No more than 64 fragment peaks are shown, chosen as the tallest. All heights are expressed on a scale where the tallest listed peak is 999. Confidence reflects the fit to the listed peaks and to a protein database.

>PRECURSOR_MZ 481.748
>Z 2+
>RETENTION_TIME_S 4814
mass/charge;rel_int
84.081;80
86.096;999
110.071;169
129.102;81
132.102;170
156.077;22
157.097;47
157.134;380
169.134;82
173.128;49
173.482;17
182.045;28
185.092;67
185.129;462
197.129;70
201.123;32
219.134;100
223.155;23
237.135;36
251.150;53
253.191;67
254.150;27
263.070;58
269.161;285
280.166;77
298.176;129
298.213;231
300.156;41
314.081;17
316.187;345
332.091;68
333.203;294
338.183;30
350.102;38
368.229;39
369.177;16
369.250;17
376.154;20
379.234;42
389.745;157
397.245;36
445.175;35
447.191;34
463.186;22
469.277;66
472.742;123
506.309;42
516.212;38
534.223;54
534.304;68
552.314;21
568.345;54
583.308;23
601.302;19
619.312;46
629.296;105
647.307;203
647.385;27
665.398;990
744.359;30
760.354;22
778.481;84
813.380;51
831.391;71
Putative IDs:
1. ALDM(ox)SLPSL (confidence 99%)
PTMs: oxidation on M4
Matched intensity: 52%
Cleavages seen: 7 of 8
Protein match: Tyrosine-protein phosphatase non-receptor type 13 (PTPN13, Q12923)
Location: 1950-1958
Order not fixed by the main ion series: A1-L2
Annotated peaks: 86.096 (imm(L/I)), 185.129 (b2), 157.134 (a2), 316.187 (y3), 647.307 (b6), 132.102 (y1), 298.176 (y3-H2O), 472.742 (prec-H2O^2), 629.296 (b6-H2O), 219.134 (y2), 831.391 (b8), 332.091 (int DM(ox)S-H2O), 185.092 (int PS), 263.070 (int DM(ox)), 534.223 (b5), 813.380 (b8-H2O), 157.097 (int PS-CO), 619.312 (a6), 300.156 (b3), 350.102 (int DM(ox)S), 516.212 (b5-H2O), 447.191 (b4), 201.123 (y2-H2O), 744.359 (b7), 583.308 (b6-CH4SO), 760.354 (y7-H2O), 463.186 (int LDM(ox)S), 376.154 (int LDM(ox))

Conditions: The sample comes from Homo sapiens. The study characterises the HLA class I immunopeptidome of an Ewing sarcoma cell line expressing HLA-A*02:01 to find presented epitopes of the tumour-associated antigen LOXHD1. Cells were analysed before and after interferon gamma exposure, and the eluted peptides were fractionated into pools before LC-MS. The sample: run type: fraction series; strain: SK-N-MC expressing HLA-A*02:01; material: cells; health: Ewing sarcoma; treatment: interferon gamma; dose: 100 IU/mL; time: 24 h; extract: HLA class I peptides (bb7.2 immunoprecipitation); fraction: 9. No enzymatic digestion preceded the measurement of these peptides. For these measurements the instrument was Orbitrap Fusion and fragmentation was done by HCD.